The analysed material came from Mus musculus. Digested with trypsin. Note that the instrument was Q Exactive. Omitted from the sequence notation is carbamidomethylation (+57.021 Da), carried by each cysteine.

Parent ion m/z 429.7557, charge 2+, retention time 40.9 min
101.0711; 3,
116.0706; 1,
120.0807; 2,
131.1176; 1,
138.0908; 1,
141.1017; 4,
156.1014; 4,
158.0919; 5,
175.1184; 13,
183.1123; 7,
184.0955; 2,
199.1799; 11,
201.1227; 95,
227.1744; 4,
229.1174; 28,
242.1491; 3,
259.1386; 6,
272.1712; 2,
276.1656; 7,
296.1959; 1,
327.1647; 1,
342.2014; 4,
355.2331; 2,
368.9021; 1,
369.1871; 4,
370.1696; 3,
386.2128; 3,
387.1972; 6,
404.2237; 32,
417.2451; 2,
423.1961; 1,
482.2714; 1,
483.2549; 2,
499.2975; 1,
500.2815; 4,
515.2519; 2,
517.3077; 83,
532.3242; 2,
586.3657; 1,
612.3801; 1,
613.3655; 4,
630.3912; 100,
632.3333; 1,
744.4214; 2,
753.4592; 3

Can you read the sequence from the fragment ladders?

The neutral mass of the precursor (m/z 429.7557, 2+) is 857.497 Da.

y-ion series, C-terminus onward, starting at 19.018 (water plus a proton):
y1 175.1184: +156.1006 = R
y2 276.1656: +101.0472 = T
y3 404.2237: +128.0581 = Q
y4 517.3077: +113.0840 = L/I
y5 630.3912: +113.0835 = L/I
What is left from the last y ion to MH+: 228.11 = maybe D + L/I, or E + V, or M + P; order not shown

The b series is read from the N-terminus and starts from a proton (1.007):
b2 229.1174: +228.1101 = maybe D + L/I, or E + V, or M + P; order not shown
b3 342.2014: +113.0840 = L/I

What the steps support is {228.1101}LLQTR; they leave the rest open. Leu and Ile weigh the same, so both are written L.

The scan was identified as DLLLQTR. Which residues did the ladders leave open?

DL weighs 228.111, for the gap of 228.1101.
The whole peptide comes to 857.497 Da, against 857.497 measured.

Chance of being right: 99%
Assigned peaks: 101.07 Q immonium, 158.09 y1-NH3, 175.12 y1, 199.18 internal LL-CO, 201.12 a2, 227.17 internal LL, 229.12 b2, 242.15 internal LQ, 259.14 y2-NH3, 276.17 y2, 342.20 b3, 355.23 internal LLQ, 386.21 y3-H2O, 387.20 y3-NH3, 404.22 y3, 499.30 y4-H2O, 500.28 y4-NH3, 517.31 y4, 612.38 y5-H2O, 613.37 y5-NH3, 630.39 y5